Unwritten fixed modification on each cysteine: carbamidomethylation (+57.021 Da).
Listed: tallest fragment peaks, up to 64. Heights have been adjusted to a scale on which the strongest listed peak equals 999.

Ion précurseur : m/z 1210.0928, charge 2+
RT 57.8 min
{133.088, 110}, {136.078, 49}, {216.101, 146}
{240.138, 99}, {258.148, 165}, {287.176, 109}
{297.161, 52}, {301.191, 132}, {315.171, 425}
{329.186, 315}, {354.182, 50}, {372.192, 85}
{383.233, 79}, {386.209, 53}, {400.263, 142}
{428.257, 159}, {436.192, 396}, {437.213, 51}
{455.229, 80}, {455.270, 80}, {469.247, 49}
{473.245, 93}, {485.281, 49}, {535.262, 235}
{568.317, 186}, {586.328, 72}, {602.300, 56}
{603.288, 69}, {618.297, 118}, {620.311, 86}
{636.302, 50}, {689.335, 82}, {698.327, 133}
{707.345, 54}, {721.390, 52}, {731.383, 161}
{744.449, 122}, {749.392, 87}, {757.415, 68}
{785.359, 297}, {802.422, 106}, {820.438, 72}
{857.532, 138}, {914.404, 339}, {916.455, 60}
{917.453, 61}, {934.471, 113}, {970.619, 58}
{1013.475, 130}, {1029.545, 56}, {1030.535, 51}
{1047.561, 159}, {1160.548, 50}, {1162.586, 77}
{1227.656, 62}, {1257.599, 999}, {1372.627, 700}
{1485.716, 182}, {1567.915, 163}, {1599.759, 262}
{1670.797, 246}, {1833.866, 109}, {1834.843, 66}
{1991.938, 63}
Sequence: ISGAVGTYANIDPFVESYVCEK [very high]
Modifications: only the fixed ones
Elemental formula: C108H163N25O36S
Theoretical neutral mass: 2418.1413 Da
Mass error: +12.3 ppm
Matched intensity: 77%
Bonds covered: 17 of 21
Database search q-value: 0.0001
Neutral mass: 2418.171 Da
Residues whose order the peaks leave open: I1-G3, C20-K22
Ions assigned:
* 436.192 = y(3)
* 535.262 = y(4)
* 698.327 = y(5)
* 785.359 = y(6)
* 914.404 = y(7)
* 1013.475 = y(8)
* 1160.548 = y(9)
* 1257.599 = y(10)
* 1372.627 = y(11)
* 1485.716 = y(12)
* 1599.759 = y(13)
* 1670.797 = y(14)
* 1833.866 = y(15)
* 1991.938 = y(17)
* 258.148 = b(3)
* 329.186 = b(4)
* 428.257 = b(5)
* 485.281 = b(6)
* 586.328 = b(7)
* 749.392 = b(8)
* 820.438 = b(9)
* 934.471 = b(10)
* 1047.561 = b(11)
* 1162.586 = b(12)
* 240.138 = b(3)-H2O
* 568.317 = b(7)-H2O
* 731.383 = b(8)-H2O
* 802.422 = b(9)-H2O
* 917.453 = b(10)-NH3
* 1029.545 = b(11)-H2O
* 1030.535 = b(11)-NH3
* 301.191 = a(4)
* 400.263 = a(5)
* 216.101 = SGA internal
* 315.171 = SGAV internal
* 473.245 = IDPF internal
* 136.078 = Imm-Y

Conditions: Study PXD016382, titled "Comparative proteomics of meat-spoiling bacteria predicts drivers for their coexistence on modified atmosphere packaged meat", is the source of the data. The sample: material: bacterial cells; medium: meat simulation medium; time: exponential growth phase. The protease here was trypsin. Peptides were fragmented with HCD and the spectra were recorded on Q Exactive HF-X.